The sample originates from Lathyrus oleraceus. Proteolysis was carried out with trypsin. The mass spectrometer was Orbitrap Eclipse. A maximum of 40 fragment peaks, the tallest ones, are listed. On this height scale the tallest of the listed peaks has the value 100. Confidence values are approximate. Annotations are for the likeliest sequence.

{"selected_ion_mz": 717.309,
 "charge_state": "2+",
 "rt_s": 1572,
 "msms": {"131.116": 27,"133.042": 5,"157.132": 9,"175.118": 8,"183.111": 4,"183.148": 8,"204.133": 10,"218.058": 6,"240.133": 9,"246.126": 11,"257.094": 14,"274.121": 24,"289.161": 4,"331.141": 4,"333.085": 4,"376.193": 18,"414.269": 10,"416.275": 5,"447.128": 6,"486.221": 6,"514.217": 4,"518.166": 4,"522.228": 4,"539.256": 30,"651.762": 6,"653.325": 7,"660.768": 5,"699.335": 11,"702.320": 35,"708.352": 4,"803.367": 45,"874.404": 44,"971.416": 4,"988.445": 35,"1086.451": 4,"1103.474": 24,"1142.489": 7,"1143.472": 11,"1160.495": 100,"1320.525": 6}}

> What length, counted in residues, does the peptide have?
12 residues in total.

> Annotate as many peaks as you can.
175.12 -> y_1 +R, 289.16 -> y_2 +N, 376.19 -> y_3 +S, 539.26 -> y_4 +Y, 702.32 -> y_5 +Y, 803.37 -> y_6 +T, 874.40 -> y_7 +A, 988.45 -> y_8 +N, 1103.47 -> y_9 +N[+0.9840], 1160.50 -> y_10 +G, 1320.53 -> y_11 +C[+57.0215], 660.77 -> y_11(2+), 274.12 -> b_2 +LC[+57.0215], 331.14 -> b_3 +G, 522.23 -> y_4-17, 971.42 -> y_8-17, 1086.45 -> y_9-17, 1142.49 -> y_10-18, 1143.47 -> y_10-17, 651.76 -> y_11-18(2+), 246.13 -> a_2, 218.06 -> int(C[+57.0215]G), 333.09 -> int(C[+57.0215]GN[+0.9840]), 447.13 -> int(C[+57.0215]GN[+0.9840]N), 133.04 -> imm(C(cam))

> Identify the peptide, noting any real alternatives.
#1 LC[+57.0215]GN[+0.9840]NATYYSNR, confident

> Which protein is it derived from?
Translocon at the outer membrane of chloroplasts 64 (TOC64, Q9MUK5, Pisum sativum), residues 506 to 517 (other genes whose proteins hold it: 1).